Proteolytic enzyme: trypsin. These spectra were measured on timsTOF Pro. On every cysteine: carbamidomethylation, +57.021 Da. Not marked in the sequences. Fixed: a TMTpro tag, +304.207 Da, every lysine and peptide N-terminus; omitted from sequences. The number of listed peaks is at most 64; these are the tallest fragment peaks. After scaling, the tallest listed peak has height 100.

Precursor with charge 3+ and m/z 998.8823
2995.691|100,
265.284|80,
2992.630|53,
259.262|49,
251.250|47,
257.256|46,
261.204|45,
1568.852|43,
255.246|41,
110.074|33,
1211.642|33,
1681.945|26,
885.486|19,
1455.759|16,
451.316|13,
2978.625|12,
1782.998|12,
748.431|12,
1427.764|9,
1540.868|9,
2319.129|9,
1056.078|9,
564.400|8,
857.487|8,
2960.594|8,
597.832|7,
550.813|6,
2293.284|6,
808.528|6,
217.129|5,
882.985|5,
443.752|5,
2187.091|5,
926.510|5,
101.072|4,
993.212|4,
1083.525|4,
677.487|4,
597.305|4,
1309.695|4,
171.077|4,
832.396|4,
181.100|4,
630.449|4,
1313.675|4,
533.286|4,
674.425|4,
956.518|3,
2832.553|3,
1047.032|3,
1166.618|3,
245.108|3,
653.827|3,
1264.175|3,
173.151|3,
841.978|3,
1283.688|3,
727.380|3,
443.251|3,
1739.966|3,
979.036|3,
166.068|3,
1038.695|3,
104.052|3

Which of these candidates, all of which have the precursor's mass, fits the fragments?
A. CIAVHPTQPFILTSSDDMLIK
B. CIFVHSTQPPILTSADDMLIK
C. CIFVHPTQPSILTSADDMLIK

Select A (CIAVHPTQPFILTSSDDMLIK). Tally of matched b and y ions: 16 for A, 6 for B and 6 for C.

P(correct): 0.99
Ions assigned:
451.316  y1
564.400  y2
677.487  y3
808.528  y4
1313.675  y9
956.518  y14 2+
748.431  b4
885.486  b5
443.251  b5 2+
1211.642  b8
1455.759  b10
1568.852  b11
1681.945  b12
1782.998  b13
979.036  b15 2+
2187.091  b17
597.832  y8-H2O 2+
533.286  b7-H2O 2+
882.985  b13-H2O 2+
926.510  b14-H2O 2+
1427.764  a10
993.212  parent-NH3 3+
104.052  imm(M)
110.074  imm(H)